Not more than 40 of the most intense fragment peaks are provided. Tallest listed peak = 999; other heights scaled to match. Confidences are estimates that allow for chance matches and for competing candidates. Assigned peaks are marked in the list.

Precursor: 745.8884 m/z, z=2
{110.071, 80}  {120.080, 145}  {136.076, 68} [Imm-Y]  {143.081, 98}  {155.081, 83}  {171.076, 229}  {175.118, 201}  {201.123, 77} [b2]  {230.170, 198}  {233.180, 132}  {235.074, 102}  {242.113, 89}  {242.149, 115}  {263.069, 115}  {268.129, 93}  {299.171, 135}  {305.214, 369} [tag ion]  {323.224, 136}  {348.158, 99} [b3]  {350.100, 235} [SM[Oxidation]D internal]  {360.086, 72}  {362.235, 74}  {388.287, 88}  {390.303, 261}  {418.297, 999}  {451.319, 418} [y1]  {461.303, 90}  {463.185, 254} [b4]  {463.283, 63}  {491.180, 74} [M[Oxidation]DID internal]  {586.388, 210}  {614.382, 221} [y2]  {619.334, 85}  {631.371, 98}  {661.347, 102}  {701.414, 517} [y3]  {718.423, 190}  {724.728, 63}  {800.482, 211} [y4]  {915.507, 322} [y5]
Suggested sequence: LSM[Oxidation]DIDVSYK[TMTpro] [confident, 99%]
PTMs: oxidation on M3 and a TMTpro tag on K10; Elemental formula: C59[13C]7H108N12[15N]2O22S; Precursor error: -2.4 ppm; Backbone bonds with an ion: 8 of 9; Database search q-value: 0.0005; Protein: Complement C5 (C5, P01031); Position in protein: 1309-1318; Organism: Homo sapiens; Order taken from the database: L1-S2

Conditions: Sample origin: Homo sapiens. The protease here was trypsin. Note that the data were acquired on Orbitrap Exploris 480 with HCD fragmentation.